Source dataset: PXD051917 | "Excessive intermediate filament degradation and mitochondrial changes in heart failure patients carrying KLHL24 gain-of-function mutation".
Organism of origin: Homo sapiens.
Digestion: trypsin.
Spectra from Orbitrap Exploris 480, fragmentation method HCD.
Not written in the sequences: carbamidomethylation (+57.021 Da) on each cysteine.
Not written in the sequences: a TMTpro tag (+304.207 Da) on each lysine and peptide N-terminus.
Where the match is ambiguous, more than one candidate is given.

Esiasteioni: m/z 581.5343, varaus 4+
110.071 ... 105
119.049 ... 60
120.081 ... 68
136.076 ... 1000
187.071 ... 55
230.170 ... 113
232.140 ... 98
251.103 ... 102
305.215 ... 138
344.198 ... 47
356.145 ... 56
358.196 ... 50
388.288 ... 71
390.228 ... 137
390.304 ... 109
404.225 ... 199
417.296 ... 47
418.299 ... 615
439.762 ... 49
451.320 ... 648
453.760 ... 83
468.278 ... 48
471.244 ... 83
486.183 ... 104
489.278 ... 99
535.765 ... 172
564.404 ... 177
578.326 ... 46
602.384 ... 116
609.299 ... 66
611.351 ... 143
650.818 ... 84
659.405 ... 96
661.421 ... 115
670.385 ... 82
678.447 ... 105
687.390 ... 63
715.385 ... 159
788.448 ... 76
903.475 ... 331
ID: SWHPEEFTCAYCK [0.99]
Calculated monoisotopic mass: 2322.1059 Da | Mass error: +1.0 ppm | Share of listed intensity explained: 48% | Bonds covered: 7 of 12 | Protein: LIM domain-binding protein 3 (LDB3, O75112) | Position in protein: 569-581 | Precursor neutral mass: 2322.108 Da | Residues whose order the peaks leave open: S1-W2, P4-E5, T8-Y11
Matched peaks: 451.32 y1 | 611.35 y2 | 578.33 b2 | 715.39 b3 | 358.20 b3(2+) | 471.24 b5(2+) | 535.77 b6(2+) | 609.30 b7(2+) | 650.82 b8-18(2+) | 687.39 a3 | 356.15 internal PEE | 110.07 imm H | 120.08 imm F | 136.08 imm Y | 305.22 cleaved tag